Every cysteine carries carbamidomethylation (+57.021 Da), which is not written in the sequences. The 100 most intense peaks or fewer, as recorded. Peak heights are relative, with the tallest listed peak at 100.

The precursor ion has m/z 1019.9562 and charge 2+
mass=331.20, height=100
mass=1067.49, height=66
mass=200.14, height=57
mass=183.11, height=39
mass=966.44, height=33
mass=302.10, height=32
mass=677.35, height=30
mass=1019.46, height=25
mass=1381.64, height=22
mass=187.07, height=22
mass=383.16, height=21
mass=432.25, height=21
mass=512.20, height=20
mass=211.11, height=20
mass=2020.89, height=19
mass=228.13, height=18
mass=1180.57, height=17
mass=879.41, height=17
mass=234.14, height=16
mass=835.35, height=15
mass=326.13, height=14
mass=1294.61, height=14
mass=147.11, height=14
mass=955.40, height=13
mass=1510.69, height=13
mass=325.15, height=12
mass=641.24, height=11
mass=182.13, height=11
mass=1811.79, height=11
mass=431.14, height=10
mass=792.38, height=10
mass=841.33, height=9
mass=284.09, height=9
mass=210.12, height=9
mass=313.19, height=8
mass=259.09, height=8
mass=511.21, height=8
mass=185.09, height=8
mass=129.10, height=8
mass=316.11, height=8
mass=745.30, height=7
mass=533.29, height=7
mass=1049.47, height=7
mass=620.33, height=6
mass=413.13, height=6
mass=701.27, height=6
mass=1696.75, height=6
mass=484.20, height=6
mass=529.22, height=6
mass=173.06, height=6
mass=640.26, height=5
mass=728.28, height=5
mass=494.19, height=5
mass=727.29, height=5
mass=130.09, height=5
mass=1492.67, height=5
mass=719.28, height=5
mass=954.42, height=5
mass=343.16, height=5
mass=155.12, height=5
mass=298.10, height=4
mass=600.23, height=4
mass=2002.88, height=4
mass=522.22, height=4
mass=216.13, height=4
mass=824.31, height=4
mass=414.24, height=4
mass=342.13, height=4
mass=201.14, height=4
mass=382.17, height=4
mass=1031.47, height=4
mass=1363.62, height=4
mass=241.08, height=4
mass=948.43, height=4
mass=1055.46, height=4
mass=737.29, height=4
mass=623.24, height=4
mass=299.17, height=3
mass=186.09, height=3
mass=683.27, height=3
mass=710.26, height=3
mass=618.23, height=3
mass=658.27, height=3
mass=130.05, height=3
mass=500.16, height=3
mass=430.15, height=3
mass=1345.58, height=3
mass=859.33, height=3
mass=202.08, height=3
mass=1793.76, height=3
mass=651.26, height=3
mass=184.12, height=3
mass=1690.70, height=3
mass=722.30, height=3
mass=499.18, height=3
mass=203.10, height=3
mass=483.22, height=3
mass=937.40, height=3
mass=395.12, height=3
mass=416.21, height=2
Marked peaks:
129.10: y1-H2O
130.09: y1-NH3
147.11: y1
173.06: internal DG
185.09: internal PS
187.07: internal GE
200.14: a2
201.14: a2 13C
202.08: internal SN
203.10: internal TT
210.12: b2-H2O
211.11: b2-NH3
216.13: y2-H2O
228.13: b2
234.14: y2
241.08: internal EE-H2O
259.09: internal EE
284.09: internal DGE-H2O
298.10: internal GEE-H2O
302.10: internal DGE
313.19: y3-H2O
316.11: internal GEE
325.15: b3-H2O
326.13: b3-NH3
331.20: y3
343.16: b3
382.17: b4-H2O
383.16: b4-NH3
414.24: y4-H2O
416.21: internal SNIT
431.14: internal DGEE
432.25: y4
511.21: b5-H2O
512.20: b5-NH3
529.22: b5
533.29: y5
620.33: y6
640.26: b6-H2O
641.24: b6-NH3
658.27: b6
677.35: y7
727.29: b7-H2O
728.28: b7-NH3
745.30: b7
792.38: y8
841.33: b8-H2O
879.41: y9
948.43: y10-H2O
954.42: b9-H2O
955.40: b9-NH3
966.44: y10
1049.47: y11-H2O
1055.46: b10-H2O
1067.49: y11
1180.57: y12
1294.61: y13
1363.62: y14-H2O
1381.64: y14
1492.67: y15-H2O
1510.69: y15
1690.70: b17-H2O
1696.75: y17
1793.76: y18-H2O
1811.79: y18
Putative peptide: QVDGEESNITSSN(+0.98)GSTTPSK
How sure: high
Mods: deamidation on N13
Elemental formula: C80H131N23O39
Calculated mass: 2037.8975 Da
Backbone bonds with an ion: 17 of 19
Residues whose order the peaks leave open: Q1-V2, G4-E5

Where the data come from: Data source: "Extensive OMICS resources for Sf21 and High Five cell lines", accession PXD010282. The study's record names Spodoptera frugiperda and Trichoplusia ni. Proteolysis was carried out with trypsin. Processing: isotope clusters collapsed and converted to charge 1; other peaks left as measured.